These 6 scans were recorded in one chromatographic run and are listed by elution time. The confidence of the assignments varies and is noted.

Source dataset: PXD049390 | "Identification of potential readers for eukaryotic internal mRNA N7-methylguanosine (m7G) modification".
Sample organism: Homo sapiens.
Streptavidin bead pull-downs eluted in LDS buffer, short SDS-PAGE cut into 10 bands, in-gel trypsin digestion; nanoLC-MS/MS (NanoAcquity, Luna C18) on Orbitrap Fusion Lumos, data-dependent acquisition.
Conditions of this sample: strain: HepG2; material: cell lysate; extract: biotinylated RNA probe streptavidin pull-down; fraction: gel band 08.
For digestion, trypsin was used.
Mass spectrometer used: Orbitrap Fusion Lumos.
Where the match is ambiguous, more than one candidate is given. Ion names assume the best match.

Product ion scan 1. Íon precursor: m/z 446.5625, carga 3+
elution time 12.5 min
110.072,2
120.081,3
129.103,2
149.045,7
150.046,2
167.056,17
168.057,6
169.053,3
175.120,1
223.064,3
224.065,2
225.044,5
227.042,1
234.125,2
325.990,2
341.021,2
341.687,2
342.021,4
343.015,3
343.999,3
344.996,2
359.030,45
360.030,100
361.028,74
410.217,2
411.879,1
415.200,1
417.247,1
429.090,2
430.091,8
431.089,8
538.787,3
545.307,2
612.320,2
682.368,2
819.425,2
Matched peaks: y1 (175.12), y3 (417.25), y4 (545.31), y5 (682.37), y5++ (341.69), y6 (819.43), y6++ (410.22), y8++ (538.79), y9++ (612.32), a2 (234.13), immonium H (110.07), immonium F (120.08)
Suggested sequence: NFKEHHQLQ[Deamidated]R (0.85)
Elemental formula: C58H88N20O17; Precursor error: +1.5 ppm; From protein: Dehydrogenase/reductase SDR family member 2, mitochondrial (DHRS2, Q13268)

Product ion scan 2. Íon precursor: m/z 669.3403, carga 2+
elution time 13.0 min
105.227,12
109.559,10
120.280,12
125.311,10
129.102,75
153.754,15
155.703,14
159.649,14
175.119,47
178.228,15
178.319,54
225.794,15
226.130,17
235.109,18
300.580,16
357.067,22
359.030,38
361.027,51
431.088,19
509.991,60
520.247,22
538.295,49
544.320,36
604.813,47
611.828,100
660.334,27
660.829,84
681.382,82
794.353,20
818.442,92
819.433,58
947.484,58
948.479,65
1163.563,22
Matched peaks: y1 (175.12), y4 (544.32), y5 (681.38), y6 (818.44), y7 (947.48), y8++ (538.30), y9++ (611.83), b4 (520.25), b9 (1163.56), a2 (235.11), parent-H2O++ (660.33), parent-NH3++ (660.83)
Suggested sequence: N[Deamidated]FKEHHQLQR (0.99)
Elemental formula: C58H88N20O17; Precursor error: +1.8 ppm; From protein: Dehydrogenase/reductase SDR family member 2, mitochondrial (DHRS2, Q13268)

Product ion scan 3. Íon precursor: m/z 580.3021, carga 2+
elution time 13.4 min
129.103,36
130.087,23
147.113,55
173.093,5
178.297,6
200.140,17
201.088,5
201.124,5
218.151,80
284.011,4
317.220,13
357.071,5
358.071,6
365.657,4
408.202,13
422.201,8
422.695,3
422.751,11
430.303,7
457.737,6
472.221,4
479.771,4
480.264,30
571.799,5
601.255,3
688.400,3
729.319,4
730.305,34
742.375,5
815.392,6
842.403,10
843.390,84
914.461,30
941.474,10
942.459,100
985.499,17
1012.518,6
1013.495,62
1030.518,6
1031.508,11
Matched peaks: y1 (147.11), y2 (218.15), y3 (317.22), y4 (430.30), y7++ (422.75), y8++ (480.26), b2 (201.09), b4 (472.22), b5 (601.26), b6 (730.31), b6++ (365.66), b7 (843.39), b7++ (422.20), b8 (942.46), b9 (1013.50), y1-H2O (129.10), y1-NH3 (130.09), y2-H2O (200.14), y2-NH3 (201.12), a2 (173.09), a7 (815.39), a8 (914.46), a9 (985.50)
Suggested sequence: AEDREQ[Deamidated]LVAK (0.98)
Elemental formula: C48H82N14O19; Precursor error: +1.4 ppm; From protein: Dehydrogenase/reductase SDR family member 2, mitochondrial (DHRS2, Q13268)

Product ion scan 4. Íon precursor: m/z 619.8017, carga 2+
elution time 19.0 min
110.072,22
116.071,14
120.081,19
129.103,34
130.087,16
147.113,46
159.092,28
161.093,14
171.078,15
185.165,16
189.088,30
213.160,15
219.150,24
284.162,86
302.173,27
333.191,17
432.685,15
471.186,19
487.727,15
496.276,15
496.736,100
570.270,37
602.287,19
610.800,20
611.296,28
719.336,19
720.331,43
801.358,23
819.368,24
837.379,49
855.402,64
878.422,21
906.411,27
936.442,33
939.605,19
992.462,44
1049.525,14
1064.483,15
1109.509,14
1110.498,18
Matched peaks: y1 (147.11), y2 (333.19), y7 (855.40), y8 (992.46), y8++ (496.74), y9++ (570.27), b8 (906.41), y1-H2O (129.10), y1-NH3 (130.09), y8-H2O++ (487.73), a2 (219.15), a8 (878.42), parent-H2O++ (610.80), parent-NH3++ (611.30), immonium H (110.07), immonium F (120.08), immonium W (159.09)
Suggested sequence: VFHGNESLWK with a sodium ion in place of a proton (+21.982 Da) (unlocalised) (0.90)
From protein: Dehydrogenase/reductase SDR family member 2, mitochondrial (DHRS2, Q13268)

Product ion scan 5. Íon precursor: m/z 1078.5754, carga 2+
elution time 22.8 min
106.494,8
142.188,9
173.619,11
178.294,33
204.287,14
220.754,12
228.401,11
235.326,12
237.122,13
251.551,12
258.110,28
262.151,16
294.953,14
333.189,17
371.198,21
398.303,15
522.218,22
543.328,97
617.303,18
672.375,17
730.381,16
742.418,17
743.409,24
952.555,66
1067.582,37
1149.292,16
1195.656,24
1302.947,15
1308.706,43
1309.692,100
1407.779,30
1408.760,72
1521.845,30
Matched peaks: y2 (262.15), y3 (333.19), y5 (543.33), y7 (742.42), y9 (952.56), y10 (1067.58), y11 (1195.66), y12 (1309.69), y13 (1408.76), y14 (1521.85), b4 (522.22), b5-H2O (617.30), b6-H2O (730.38), a2 (237.12), internal QE (258.11)
Suggested sequence: TYQELLVNQN[Deamidated]PIAQPLASR (0.95)
Elemental formula: C95H154N26O31; Precursor error: +4.1 ppm; From protein: H/ACA ribonucleoprotein complex subunit 2 (NHP2, Q9NX24)

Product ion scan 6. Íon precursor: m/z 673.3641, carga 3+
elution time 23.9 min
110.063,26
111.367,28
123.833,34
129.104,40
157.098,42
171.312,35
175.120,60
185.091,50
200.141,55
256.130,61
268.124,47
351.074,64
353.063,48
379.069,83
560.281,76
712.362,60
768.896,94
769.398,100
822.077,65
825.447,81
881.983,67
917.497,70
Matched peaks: y1 (175.12), y11++ (712.36), y12++ (768.90), y13++ (825.45), y14++ (881.98), y15++ (917.50), b2 (185.09), b3 (256.13), a2 (157.10), y12++ isotope (769.40)
Suggested sequence: SPALLLSQLLPYM[Oxidation]EN[Deamidated]RR (0.50) or SPALLLSQ[Deamidated]LLPYM[Oxidation]ENRR (0.35)
From protein: Dehydrogenase/reductase SDR family member 2, mitochondrial (DHRS2, Q13268)